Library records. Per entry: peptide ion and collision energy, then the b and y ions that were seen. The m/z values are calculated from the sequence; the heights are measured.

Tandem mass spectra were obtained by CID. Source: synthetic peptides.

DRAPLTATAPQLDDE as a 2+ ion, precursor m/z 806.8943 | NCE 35
343.172 2 b3
378.114 2 y3
491.198 3 y4
553.309 10 b5
618.341 3 b12(2+)
654.357 8 b6
675.854 3 b13(2+)
716.310 87 y6
725.394 17 b7
733.368 6 b14(2+)
787.347 14 y7
826.442 19 b8
888.395 12 y8
897.479 100 b9
959.432 7 y9
1060.479 8 y10
1122.590 6 b11
1235.674 7 b12
1270.616 3 y12
1341.653 2 y13
1350.701 2 b13

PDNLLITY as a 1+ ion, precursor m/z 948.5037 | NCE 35
327.130 13 b3
440.214 22 b4
509.297 2 y4
553.298 68 b5
622.381 1 y5
666.382 100 b6
767.430 45 b7

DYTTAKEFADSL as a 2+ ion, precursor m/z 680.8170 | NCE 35
219.134 12 y2
279.098 9 b2
334.161 13 y3
380.145 13 b3
405.198 12 y4
481.193 3 b4
514.240 5 b9(2+)
541.772 15 y10(2+)
552.230 29 b5
571.754 16 b10(2+)
615.270 100 b11(2+)
623.304 6 y11(2+)
809.368 45 b7
880.441 24 y8
956.436 41 b8
981.489 25 y9
1027.473 50 b9
1082.536 27 y10
1142.500 45 b10
1229.532 8 b11

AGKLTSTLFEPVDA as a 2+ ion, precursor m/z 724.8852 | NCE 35
257.161 2 b3
304.150 2 y3
370.245 4 b4
401.203 58 y4
460.266 1 b9(2+)
471.293 11 b5
524.787 2 b10(2+)
530.246 20 y5
558.325 8 b6
573.314 5 b11(2+)
622.848 7 b12(2+)
659.372 18 b7
660.856 24 y12(2+)
677.314 21 y6
680.361 24 b13(2+)
689.367 100 y13(2+)
772.456 28 b8
790.398 9 y7
891.446 6 y8
919.525 50 b9
978.478 9 y9
1048.567 100 b10
1079.526 3 y10
1145.620 2 b11
1192.610 4 y11
1244.688 4 b12

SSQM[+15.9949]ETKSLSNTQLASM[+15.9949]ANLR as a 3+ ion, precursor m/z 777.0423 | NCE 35
288.203 16 y2
354.179 3 y6(2+)
402.246 26 y3
446.239 8 y8(2+)
473.283 45 y4
510.269 8 y9(2+)
548.253 3 b10(2+)
560.793 8 y10(2+)
579.208 8 b5
605.274 8 b11(2+)
617.814 8 y11(2+)
620.318 37 y5
655.798 37 b12(2+)
661.330 8 y12(2+)
680.256 18 b6
707.350 100 y6
717.872 5 y13(2+)
719.828 68 b13(2+)
761.388 21 y14(2+)
808.351 13 b7
811.888 47 b15(2+)
825.436 5 y15(2+)
855.404 16 b16(2+)
875.959 8 y16(2+)
891.472 63 y8
895.383 5 b8
928.922 34 b17(2+)
964.440 47 b18(2+)
1008.467 24 b9
1013.998 13 y18(2+)
1019.530 34 y9
1021.462 50 b19(2+)
1078.004 63 b20(2+)
1095.499 11 b10
1120.578 5 y10
1121.544 5 y20(2+)
1209.542 11 b11
1234.621 5 y11
1310.589 8 b12
1438.648 3 b13

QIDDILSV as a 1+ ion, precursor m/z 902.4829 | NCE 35
318.202 2 y3
357.177 10 b3
431.286 1 y4
472.204 25 b4
546.313 2 y5
585.288 71 b5
661.340 6 y6
698.372 100 b6
785.404 99 b7

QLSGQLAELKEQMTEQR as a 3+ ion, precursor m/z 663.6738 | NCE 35
242.150 5 b2
303.178 21 y2
386.203 7 b4
396.687 3 y6(2+)
432.220 8 y3
461.208 3 y7(2+)
514.262 1 b5
525.256 26 y8(2+)
533.268 28 y4
534.806 5 b10(2+)
581.798 43 y9(2+)
599.327 4 b11(2+)
627.346 3 b6
646.319 55 y10(2+)
664.308 5 y5
681.838 54 y11(2+)
738.380 59 y12(2+)
779.401 4 b14(2+)
792.367 13 y6
802.409 8 y13(2+)
827.426 13 b8
830.920 9 y14(2+)
843.922 3 b15(2+)
874.436 100 y15(2+)
907.951 3 b16(2+)
921.409 21 y7
930.978 3 y16(2+)
940.510 3 b9
1049.504 3 y8

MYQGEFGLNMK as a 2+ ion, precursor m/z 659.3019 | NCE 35
278.153 10 y2
295.111 29 b2
355.189 5 y6(2+)
392.196 33 y3
419.710 43 y7(2+)
423.170 24 b3
448.221 7 y8(2+)
480.191 7 b4
505.280 17 y4
512.250 33 y9(2+)
562.302 48 y5
593.782 26 y10(2+)
609.234 31 b5
709.370 38 y6
756.302 17 b6
813.324 10 b7
838.413 19 y7
895.434 100 y8
926.408 14 b8
1023.493 62 y9
1040.451 19 b9
1171.491 67 b10
1186.556 5 y10

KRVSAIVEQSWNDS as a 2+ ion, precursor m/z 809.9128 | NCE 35
285.203 1 b2
335.120 5 y3
384.272 2 b3
442.272 1 b8(2+)
471.304 3 b4
521.199 6 y4
542.341 5 b5
549.817 2 b10(2+)
608.231 10 y5
642.857 11 b11(2+)
655.425 31 b6
699.878 36 b12(2+)
736.290 12 y6
745.865 4 y13(2+)
754.493 55 b7
757.392 100 b13(2+)
865.332 10 y7
883.536 41 b8
964.401 10 y8
1011.595 40 b9
1077.485 2 y9
1098.627 14 b10
1148.522 2 y10
1284.706 11 b11
1334.622 2 y12
1490.723 5 y13

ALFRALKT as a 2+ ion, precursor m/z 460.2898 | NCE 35
185.128 7 b2
294.695 3 y5(2+)
332.197 10 b3
368.229 100 y6(2+)
424.771 13 y7(2+)
432.282 1 y4
488.298 4 b4
588.383 28 y5
735.451 32 y6

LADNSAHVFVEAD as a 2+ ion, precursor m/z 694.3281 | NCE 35
205.082 3 y2
300.155 3 b3
334.124 9 y3
433.193 7 y4
478.235 3 b9(2+)
487.733 2 y9(2+)
501.230 1 b5
527.769 14 b10(2+)
572.267 2 b6
580.261 7 y5
592.291 78 b11(2+)
602.267 3 y11(2+)
627.809 100 b12(2+)
637.786 3 y12(2+)
679.330 4 y6
709.326 3 b7
808.395 11 b8
816.389 3 y7
887.426 3 y8
955.463 29 b9
974.458 3 y9
1054.532 64 b10
1088.501 2 y10
1183.574 32 b11
1203.528 3 y11